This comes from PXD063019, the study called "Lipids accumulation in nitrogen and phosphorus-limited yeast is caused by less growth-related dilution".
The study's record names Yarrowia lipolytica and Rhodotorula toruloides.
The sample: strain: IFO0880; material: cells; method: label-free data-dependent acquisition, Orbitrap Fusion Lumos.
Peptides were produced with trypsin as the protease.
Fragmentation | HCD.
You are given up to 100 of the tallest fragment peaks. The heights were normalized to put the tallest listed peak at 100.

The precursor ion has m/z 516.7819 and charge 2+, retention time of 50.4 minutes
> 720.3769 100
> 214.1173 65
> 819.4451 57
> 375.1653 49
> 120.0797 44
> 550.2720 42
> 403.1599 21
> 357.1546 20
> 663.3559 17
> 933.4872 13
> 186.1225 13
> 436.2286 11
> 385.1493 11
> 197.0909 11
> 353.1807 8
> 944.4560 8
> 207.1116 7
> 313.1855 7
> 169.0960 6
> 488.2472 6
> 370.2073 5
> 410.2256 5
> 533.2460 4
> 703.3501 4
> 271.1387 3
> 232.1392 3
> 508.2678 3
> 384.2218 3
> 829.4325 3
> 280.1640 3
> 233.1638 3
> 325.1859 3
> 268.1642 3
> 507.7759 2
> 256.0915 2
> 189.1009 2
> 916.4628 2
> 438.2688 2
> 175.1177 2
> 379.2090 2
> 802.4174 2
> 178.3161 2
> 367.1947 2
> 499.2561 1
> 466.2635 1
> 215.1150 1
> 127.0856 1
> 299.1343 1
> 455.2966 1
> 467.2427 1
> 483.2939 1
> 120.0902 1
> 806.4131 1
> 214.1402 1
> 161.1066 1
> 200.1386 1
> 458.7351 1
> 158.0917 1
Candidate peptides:
  VNVGINGFGR (confidence 0.99)
Modifications: none
Chemical formula: C45H73N15O13
Calculated monoisotopic mass: 1031.5512 Da
Intensity explained: 73%
Backbone bonds with an ion: 9 of 9
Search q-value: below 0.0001
From protein: Glyceraldehyde-3-phosphate dehydrogenase (Rt10032_c15g5469, A0A511KM39)
Position in protein: 31-40
Precursor neutral mass: 1031.549 Da
Specificity: one end was not made by the enzyme
Peak annotations: 175.12 is y1 | 232.14 is y2 | 379.21 is y3 | 436.23 is y4 | 550.27 is y5 | 663.36 is y6 | 720.38 is y7 | 819.45 is y8 | 410.23 is y8^2+ | 933.49 is y9 | 467.24 is y9^2+ | 214.12 is b2 | 313.19 is b3 | 370.21 is b4 | 483.29 is b5 | 158.09 is y1-17 | 215.12 is y2-17 | 533.25 is y5-17 | 703.35 is y7-17 | 802.42 is y8-17 | 916.46 is y9-17 | 458.74 is y9-17^2+ | 197.09 is b2-17 | 353.18 is b4-17 | 466.26 is b5-17 | 186.12 is a2 | 455.30 is a5 | 507.78 is prec-18^2+ | 508.27 is prec-17^2+ | 271.14 is int NVG | 384.22 is int NVGI | 120.08 is F immonium